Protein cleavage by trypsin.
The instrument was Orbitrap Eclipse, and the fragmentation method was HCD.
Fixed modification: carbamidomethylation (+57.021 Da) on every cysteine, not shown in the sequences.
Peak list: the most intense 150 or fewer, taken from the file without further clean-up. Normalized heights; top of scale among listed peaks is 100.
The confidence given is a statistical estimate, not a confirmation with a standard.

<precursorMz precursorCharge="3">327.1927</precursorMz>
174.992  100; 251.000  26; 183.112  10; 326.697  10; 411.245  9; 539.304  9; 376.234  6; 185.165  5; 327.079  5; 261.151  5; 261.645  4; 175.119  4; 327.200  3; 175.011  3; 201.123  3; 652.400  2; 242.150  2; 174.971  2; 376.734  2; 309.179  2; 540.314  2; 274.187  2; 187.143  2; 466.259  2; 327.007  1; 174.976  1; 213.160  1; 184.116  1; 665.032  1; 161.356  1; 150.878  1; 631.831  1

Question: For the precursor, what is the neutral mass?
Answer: The m/z less the proton mass (1.00728), all multiplied by 3, is 978.556 Da.

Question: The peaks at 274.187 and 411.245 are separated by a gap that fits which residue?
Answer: Delta = 137.058; match: histidine (H) (residue mass 137.059).

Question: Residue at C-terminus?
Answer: R (arginine).

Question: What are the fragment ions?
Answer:
175.119  y1
201.123  a2
261.645  y4-NH3++
274.187  y2
376.234  y6++
376.734  y6++ isotope
411.245  y3
539.304  y4

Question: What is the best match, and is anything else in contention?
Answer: EVVLQHVR
Reliability: 0.99

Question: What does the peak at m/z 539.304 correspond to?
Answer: What appears at m/z 539.304 is y4, namely the last 4 residues (QHVR), charge 1+.

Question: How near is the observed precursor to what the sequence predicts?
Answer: The expected m/z is 327.1943, making the error -4.9 ppm.